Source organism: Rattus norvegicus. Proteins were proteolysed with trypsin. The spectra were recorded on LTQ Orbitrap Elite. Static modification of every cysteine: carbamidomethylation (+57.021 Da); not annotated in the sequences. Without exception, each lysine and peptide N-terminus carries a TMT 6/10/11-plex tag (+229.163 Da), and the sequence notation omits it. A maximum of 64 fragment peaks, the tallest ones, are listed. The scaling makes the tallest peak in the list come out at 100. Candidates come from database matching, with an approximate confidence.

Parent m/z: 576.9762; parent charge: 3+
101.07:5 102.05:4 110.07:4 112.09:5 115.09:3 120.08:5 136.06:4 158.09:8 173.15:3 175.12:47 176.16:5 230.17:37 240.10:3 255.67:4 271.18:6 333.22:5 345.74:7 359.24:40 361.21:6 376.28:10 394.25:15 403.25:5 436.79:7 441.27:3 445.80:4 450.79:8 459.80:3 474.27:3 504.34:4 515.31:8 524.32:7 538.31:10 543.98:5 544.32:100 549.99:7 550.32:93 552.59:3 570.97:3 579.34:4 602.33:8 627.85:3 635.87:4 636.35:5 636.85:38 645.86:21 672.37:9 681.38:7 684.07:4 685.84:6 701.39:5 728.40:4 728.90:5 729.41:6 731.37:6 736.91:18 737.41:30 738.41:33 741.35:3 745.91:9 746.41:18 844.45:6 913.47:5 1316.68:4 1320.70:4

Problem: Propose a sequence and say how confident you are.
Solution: MKS[Phospho]LEQDALR - 0.99

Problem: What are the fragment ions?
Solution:
y1 +R: 175.12
y3 +AL: 359.24
y4 +D: 474.27
y5 +Q: 602.33
y6 +E: 731.37
y7 +L: 844.45
b1 +M: 361.21
b7^2+: 685.84
y1-17: 158.09
y2-17: 271.18
y8-98: 913.47
y9-98^2+: 635.87
b3-98^2+: 394.25
b4-98^2+: 450.79
b5-98^2+: 515.31
b6-98^2+: 579.34
b7-98^2+: 636.85
b8-98^2+: 672.37
a1: 333.22
parent-98^3+: 544.32
parent-18^3+: 570.97
immonium Q: 101.07
immonium E: 102.05
immonium R-17: 112.09
cleaved tag: 230.17

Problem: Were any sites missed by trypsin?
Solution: 1 missed: after K2.

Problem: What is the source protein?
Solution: Scribble planar cell polarity protein (Scrib, A0ABK0LKA1), residues 1514 to 1523.

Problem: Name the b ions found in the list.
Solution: b1 and b7.